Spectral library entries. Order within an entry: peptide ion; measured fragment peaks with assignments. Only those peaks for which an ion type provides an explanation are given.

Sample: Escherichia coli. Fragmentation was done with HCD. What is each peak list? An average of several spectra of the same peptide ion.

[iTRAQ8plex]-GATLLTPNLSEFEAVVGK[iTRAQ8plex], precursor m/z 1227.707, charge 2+
- 212.105 | 141 (int PN)
- 305.212 | 230 (intact tag)
- 362.234 | 415 (b1)
- 405.276 | 239 (a2)
- 433.271 | 511 (b2)
- 451.320 | 328 (y1)
- 508.341 | 748 (y2)
- 516.309 | 244 (b3-18)
- 534.320 | 722 (b3)
- 607.410 | 575 (y3)
- 619.410 | 180 (a4)
- 629.398 | 181 (b4-18)
- 647.406 | 849 (b4)
- 706.480 | 156 (y4)
- 732.498 | 108 (a5)
- 760.490 | 999 (b5)
- 777.517 | 190 (y5)
- 861.540 | 820 (b6)
- 1593.890 | 415 (y12)
- 1694.941 | 119 (y13)
P(correct): 99%

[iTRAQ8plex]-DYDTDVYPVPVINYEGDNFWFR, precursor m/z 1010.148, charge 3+
- 136.077 | 999 (imm(Y))
- 159.093 | 75 (imm(W))
- 169.135 | 938 (int PV-28)
- 175.120 | 214 (y1)
- 197.130 | 748 (int PV)
- 228.135 | 78 (int IN)
- 261.125 | 72 (int YP)
- 305.211 | 49 (intact tag)
- 310.214 | 101 (int PVI)
- 322.190 | 101 (y2)
- 420.238 | 312 (b1)
- 424.258 | 94 (int PVIN)
- 508.271 | 71 (y3)
- 583.304 | 89 (b2)
- 698.331 | 243 (b3)
- 769.383 | 282 (y5)
- 799.382 | 49 (b4)
- 896.396 | 57 (b5-18)
- 914.407 | 899 (b5)
- 941.433 | 218 (y7)
- 985.480 | 63 (a6)
- 1013.476 | 679 (b6)
- 1070.476 | 185 (y8)
- 1148.547 | 71 (a7)
- 1158.529 | 48 (b7-18)
- 1176.541 | 474 (b7)
- 1233.542 | 146 (y9)
- 1273.595 | 53 (b8)
- 1330.558 | 49 (y10-17)
- 1347.584 | 229 (y10)
- 1372.665 | 134 (b9)
- 1460.670 | 151 (y11)
- 1656.796 | 306 (y13)
P(correct): 99%